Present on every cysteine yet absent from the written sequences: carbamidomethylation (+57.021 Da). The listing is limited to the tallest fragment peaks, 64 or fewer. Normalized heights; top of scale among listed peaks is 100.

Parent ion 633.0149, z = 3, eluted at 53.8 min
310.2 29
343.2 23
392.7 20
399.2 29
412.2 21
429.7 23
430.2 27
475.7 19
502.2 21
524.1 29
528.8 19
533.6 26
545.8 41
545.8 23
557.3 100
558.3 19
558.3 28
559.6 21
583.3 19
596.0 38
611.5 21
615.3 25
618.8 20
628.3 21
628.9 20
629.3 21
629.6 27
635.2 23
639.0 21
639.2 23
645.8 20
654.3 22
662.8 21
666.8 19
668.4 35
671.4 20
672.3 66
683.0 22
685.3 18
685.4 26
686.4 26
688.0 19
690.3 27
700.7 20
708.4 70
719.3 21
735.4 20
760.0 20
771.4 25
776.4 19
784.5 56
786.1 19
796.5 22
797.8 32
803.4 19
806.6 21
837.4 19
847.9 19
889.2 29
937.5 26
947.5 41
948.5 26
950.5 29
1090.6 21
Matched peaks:
557.3 → y5
685.4 → y6 +Q
343.2 → y6 2+
784.5 → y7 +V
947.5 → y8 +Y
502.2 → b5
803.4 → b8 +MLG
950.5 → b9 +F
475.7 → b9 2+
719.3 → b13 2+
668.4 → y6-NH3
615.3 → b6-H2O
558.3 → y5 isotope
948.5 → y8 isotope
Possible peptides:
1. LAM(ox)VAMLGFYVQPLVTK [65%]
2. LAMVAM(ox)LGFYVQPLVTK [25%]

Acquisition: Sample organism: Euglena gracilis. Conditions of this sample: strain: NIES-48; material: cells; treatment: anaerobic (sealed, dark, no shaking, 2 days); medium: nitrogen-free modified Cramer-Myers medium pH 3.5; extract: K-epsilon-GG ubiquitin remnant peptide enrichment; method: timsTOF HT, 60 min gradient, DDA. Protease used: trypsin. Expect fragment mass errors of up to 0.5 m/z.